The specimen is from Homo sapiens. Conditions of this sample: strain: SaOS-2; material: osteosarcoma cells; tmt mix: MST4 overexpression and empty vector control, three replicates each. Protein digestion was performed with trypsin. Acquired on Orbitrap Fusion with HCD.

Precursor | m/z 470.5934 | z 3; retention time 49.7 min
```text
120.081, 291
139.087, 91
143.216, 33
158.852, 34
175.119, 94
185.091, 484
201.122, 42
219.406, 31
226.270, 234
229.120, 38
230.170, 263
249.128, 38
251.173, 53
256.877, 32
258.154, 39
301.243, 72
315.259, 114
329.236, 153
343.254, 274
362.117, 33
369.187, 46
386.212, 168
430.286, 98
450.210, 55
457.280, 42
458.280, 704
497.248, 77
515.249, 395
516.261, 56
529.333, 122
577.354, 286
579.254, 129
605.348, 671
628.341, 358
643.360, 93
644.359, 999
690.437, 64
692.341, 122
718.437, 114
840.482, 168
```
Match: (tmt)-VEFILEQM(ox)R 99%
PTMs: a TMT 6/10/11-plex tag on the N-terminus and oxidation on M8
Molecular formula: C60[13C]4H105N14[15N]O18S
Monoisotopic mass: 1408.7587 Da
Mass error: -0.3 ppm
Matched intensity: 51%
Interpreted peaks:
```text
120.081, 291 [immonium F]
139.087, 91 [unknown]
143.216, 33 [unknown]
158.852, 34 [unknown]
175.119, 94 [y1]
185.091, 484 [unknown]
201.122, 42 [unknown]
219.406, 31 [unknown]
226.270, 234 [unknown]
229.120, 38 [unknown]
230.170, 263 [intact tag]
249.128, 38 [unknown]
251.173, 53 [unknown]
256.877, 32 [unknown]
258.154, 39 [y2-CH4SO]
301.243, 72 [a1]
315.259, 114 [unknown]
329.236, 153 [b1]
343.254, 274 [unknown]
362.117, 33 [unknown]
369.187, 46 [unknown]
386.212, 168 [y3-CH4SO]
430.286, 98 [a2]
450.210, 55 [y3]
457.280, 42 [unknown]
458.280, 704 [b2]
497.248, 77 [unknown]
515.249, 395 [unknown]
516.261, 56 [unknown]
529.333, 122 [unknown]
577.354, 286 [a3]
579.254, 129 [y4]
605.348, 671 [b3]
628.341, 358 [y5-CH4SO]
643.360, 93 [unknown]
644.359, 999 [unknown]
690.437, 64 [a4]
692.341, 122 [y5]
718.437, 114 [b4]
840.482, 168 [unknown]
```